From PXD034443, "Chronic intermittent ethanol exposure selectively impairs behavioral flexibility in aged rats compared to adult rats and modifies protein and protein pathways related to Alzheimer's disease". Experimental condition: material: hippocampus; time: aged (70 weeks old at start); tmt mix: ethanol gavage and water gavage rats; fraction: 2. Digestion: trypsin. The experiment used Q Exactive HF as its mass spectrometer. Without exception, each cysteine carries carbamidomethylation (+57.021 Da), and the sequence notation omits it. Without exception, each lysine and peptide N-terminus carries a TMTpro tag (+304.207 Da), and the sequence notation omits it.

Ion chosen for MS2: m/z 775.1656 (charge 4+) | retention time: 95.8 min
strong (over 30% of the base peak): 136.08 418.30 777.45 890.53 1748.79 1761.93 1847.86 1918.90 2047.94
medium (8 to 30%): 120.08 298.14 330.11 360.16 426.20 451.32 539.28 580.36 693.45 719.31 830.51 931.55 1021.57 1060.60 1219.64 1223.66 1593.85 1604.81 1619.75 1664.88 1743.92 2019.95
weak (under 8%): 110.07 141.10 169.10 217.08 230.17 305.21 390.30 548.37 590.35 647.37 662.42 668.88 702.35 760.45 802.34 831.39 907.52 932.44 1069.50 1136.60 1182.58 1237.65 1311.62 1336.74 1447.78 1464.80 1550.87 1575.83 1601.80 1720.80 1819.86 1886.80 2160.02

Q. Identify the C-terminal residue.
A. That is lysine (K).

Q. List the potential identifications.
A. IPFDLMDTVPAEQLYETHLEK, probability 99%

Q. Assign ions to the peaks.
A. 451.32 y1, 580.36 y2, 693.45 y3, 830.51 y4, 931.55 y5, 1060.60 y6, 1223.66 y7, 668.88 y8²⁺, 1464.80 y9, 1593.85 y10, 1664.88 y11, 418.30 b1, 662.42 b3, 777.45 b4, 890.53 b5, 1021.57 b6, 1136.60 b7, 1237.65 b8, 1447.78 y9-NH3, 1575.83 y10-H2O, 1219.64 b8-H2O, 390.30 a1, 141.10 int. PA-CO, 169.10 int. PA, 217.08 int. DT, 298.14 int. PAE, 360.16 int. PFD, 426.20 int. PAEQ, 539.28 int. PAEQL, 702.35 int. PAEQLY, 719.31 int. PFDLMD, 110.07 immonium H, 120.08 immonium F, 136.08 immonium Y, 305.21 whole tag

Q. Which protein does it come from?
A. Rho GTPase-activating protein 35 (Arhgap35, P81128), residues 402 to 422; it is shared, with other genes numbering 1.